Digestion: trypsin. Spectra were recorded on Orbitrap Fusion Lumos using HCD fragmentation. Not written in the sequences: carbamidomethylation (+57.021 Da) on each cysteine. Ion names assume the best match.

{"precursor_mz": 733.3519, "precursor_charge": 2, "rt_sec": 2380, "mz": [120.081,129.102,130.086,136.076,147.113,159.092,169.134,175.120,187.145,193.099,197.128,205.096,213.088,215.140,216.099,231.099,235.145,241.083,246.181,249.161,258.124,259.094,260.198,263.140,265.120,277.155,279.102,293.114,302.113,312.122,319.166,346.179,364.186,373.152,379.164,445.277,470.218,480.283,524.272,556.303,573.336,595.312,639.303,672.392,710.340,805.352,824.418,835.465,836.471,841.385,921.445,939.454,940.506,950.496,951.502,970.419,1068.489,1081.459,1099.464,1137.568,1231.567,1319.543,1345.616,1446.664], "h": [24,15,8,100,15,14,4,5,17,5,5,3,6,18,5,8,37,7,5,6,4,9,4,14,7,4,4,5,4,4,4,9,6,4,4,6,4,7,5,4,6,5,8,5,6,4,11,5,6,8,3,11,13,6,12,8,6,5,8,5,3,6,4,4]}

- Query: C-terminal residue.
  The residue is lysine (K).

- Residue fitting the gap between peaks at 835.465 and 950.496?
  For a gap of 115.031, the match is aspartate (D), with residue mass 115.027.

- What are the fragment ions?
  - 147.113: y1 +K
- 246.181: y2 +V
- 445.277: y4 +AQ
- 573.336: y5 +Q
- 835.465: y7 +YV
- 950.496: y8 +D
- 259.094: b2 +EE
- 129.102: y1-H2O
- 130.086: y1-NH3
- 241.083: b2-H2O
- 312.122: b3-H2O
- 231.099: a2
- 373.152: int(AWD)
- 136.076: Y immonium
- 159.092: W immonium

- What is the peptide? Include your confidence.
  EEAWDYVQAQVK [very high]